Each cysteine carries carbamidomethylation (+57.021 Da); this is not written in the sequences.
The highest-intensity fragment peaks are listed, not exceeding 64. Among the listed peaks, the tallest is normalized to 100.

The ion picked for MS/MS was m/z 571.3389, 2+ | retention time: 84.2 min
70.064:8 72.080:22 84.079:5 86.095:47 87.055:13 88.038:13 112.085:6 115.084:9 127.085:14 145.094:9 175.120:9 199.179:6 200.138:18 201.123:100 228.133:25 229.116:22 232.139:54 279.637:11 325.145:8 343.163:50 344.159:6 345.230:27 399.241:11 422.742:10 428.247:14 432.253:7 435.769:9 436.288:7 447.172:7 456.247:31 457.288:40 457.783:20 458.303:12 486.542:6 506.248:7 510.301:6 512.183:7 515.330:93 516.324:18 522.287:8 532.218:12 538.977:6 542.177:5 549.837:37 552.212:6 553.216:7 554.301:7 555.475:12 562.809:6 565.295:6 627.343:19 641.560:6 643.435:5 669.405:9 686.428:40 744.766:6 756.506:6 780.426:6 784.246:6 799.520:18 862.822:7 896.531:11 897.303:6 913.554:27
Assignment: DINLK[Carbamyl]GLLGR
ID confidence: 90%
PTMs: carbamylation on K5
Molecular formula: C49H88N16O15
Precursor mass error: +1.5 ppm
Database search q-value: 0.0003
From protein: AIM24 family protein (HFX_1448, I3R4J6)
Protein's organism: Haloferax mediterranei
Observed mass: 1140.663 Da
Explained peaks: 175.120 [y1]; 232.139 [y2]; 345.230 [y3]; 458.303 [y4]; 515.330 [y5]; 686.428 [y6]; 799.520 [y7]; 913.554 [y8]; 457.288 [y8^2]; 229.116 [b2]; 343.163 [b3]; 456.247 [b4]; 627.343 [b5]; 669.405 [y6-NH3]; 896.531 [y8-NH3]; 325.145 [b3-H2O]; 780.426 [b7-NH3]; 201.123 [a2]; 200.138 [int IN-CO]; 228.133 [int IN]; 86.095 [Imm-L/I]; 87.055 [Imm-N]

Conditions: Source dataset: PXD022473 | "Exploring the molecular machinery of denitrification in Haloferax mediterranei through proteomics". The sample was obtained from Haloferax mediterranei ATCC 33500. Recorded for this sample: strain: R-4 (ATCC 33500); material: membrane fraction (detergent micelles); genotype: wild type; treatment: anaerobic with 50 mM nitrate (denitrifying); time: 6 days anaerobic incubation; medium: 20% salt water with 0.5% yeast extract; extract: Triton X-100 solubilised membrane proteins; method: reversed-phase peptide LC, positive ESI QTOF, Auto MS/MS. Cleavage enzyme: trypsin. MS/MS fragmentation: CID.